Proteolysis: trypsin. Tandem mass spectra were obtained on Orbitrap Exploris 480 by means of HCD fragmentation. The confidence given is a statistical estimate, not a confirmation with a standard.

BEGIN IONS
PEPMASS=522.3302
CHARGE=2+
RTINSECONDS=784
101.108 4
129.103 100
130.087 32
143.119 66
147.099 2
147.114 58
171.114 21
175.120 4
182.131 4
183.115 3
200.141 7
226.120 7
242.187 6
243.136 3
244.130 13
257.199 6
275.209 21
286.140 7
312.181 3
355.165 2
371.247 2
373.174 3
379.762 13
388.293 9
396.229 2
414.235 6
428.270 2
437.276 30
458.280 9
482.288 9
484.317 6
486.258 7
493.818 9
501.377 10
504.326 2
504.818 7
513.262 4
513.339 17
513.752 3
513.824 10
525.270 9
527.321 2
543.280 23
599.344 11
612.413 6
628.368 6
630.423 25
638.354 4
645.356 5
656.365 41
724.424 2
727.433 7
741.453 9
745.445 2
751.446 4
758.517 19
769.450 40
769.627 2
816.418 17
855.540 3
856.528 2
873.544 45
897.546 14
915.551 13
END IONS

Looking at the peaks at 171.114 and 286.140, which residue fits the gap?
The match is aspartate (D): gap 115.026, residue mass 115.027.

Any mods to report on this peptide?
No, none.

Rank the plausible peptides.
GLDKEILKK (99%)

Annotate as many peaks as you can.
- y1, 147.11
- y2, 275.21
- y3, 388.29
- y4, 501.38
- y5, 630.42
- y6, 758.52
- y6++, 379.76
- y7, 873.54
- y7++, 437.28
- y8++, 493.82
- b2, 171.11
- b3, 286.14
- b4, 414.24
- b5, 543.28
- b6, 656.37
- b7, 769.45
- b8, 897.55
- y1-H2O, 129.10
- y1-NH3, 130.09
- y2-H2O, 257.20
- y5-H2O, 612.41
- y6-NH3++, 371.25
- y7-H2O, 855.54
- y7-H2O++, 428.27
- b4-H2O, 396.23
- b5-H2O, 525.27
- b6-H2O, 638.35
- a2, 143.12
- a6, 628.37
- a7, 741.45
- LK internal, 242.19
- EI internal, 243.14
- DK internal, 244.13
- DKE-H2O internal, 355.17
- DKE internal, 373.17
- KEIL internal, 484.32
- LDKE internal, 486.26
- immonium K, 101.11

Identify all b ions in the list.
b2, b3, b4, b5, b6, b7 and b8.

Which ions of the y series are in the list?
y1, y2, y3, y4, y5, y6, y7 and y8.